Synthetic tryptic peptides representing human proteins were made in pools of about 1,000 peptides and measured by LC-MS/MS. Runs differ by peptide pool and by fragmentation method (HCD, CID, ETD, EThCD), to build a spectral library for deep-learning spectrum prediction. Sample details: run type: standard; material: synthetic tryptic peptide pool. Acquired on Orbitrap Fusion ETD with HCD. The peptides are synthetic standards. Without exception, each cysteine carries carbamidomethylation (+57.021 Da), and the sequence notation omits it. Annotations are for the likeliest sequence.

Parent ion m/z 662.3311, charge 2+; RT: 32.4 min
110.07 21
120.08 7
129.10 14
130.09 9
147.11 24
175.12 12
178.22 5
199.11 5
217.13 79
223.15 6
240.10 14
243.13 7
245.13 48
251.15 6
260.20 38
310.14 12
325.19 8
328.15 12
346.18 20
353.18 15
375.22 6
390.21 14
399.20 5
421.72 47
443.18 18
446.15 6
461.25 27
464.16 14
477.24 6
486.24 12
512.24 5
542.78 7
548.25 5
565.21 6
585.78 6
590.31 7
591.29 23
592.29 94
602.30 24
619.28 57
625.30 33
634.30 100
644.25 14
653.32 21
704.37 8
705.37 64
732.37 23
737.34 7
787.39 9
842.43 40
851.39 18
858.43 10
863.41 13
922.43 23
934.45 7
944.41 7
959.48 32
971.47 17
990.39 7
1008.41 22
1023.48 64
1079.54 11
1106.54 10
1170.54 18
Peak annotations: 110.07 immonium H, 175.12 y1, 217.13 int(IM-CO), 223.15 int(HI-CO), 240.10 b2, 243.13 int(LE), 245.13 int(IM), 251.15 int(HI), 325.19 a3, 353.18 b3, 390.21 y3, 421.72 y7++, 461.25 y4, 477.24 y8-H2O++, 486.24 y8++, 542.78 y9++, 591.29 a5, 592.29 y5, 619.28 b5, 653.32 precursor-H2O++, 704.37 a6, 705.37 y6, 732.37 b6, 842.43 y7, 863.41 b7, 934.45 b8, 971.47 y8
Candidates, best first:
1. (pyro)-QQLEHIMATNR, strong
PTMs: cyclisation to pyroglutamate on the N-terminus | Cleavages seen: 8 of 10 | Neutral mass: 1322.648 Da | Stretches of unproven order: Q1-Q2, T9-N10